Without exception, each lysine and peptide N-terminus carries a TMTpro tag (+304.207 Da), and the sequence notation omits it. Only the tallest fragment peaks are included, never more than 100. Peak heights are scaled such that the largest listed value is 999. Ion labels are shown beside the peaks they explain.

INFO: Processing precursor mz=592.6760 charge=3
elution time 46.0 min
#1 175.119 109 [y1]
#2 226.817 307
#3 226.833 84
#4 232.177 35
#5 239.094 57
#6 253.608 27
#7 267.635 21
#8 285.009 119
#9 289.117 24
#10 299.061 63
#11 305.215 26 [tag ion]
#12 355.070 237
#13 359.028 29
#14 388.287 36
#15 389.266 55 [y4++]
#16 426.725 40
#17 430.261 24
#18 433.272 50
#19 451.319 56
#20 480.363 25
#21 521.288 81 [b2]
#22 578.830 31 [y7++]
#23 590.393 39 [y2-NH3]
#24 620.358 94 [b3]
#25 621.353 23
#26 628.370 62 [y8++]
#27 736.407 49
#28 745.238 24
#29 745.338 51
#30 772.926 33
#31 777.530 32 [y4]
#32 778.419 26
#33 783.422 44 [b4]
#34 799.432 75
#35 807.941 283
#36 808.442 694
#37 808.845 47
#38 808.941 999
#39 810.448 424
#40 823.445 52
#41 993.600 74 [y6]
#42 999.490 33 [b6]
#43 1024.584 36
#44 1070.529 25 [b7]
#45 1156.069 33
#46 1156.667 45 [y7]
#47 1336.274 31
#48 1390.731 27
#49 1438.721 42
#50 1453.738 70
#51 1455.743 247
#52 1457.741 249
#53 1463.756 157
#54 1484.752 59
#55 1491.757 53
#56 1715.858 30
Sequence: SEVYSEAVKR
Probability correct: 90%
Not ruled out: none found
PTMs: only the fixed ones
Elemental formula: C66[13C]14H132N16[15N]4O24
Intensity explained: 13%
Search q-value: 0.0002
Order taken from the database: S1-E2, S5-E6, V8-K9

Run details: Enzymatic digestion was performed using trypsin. The instrument in this experiment was Orbitrap Fusion Lumos.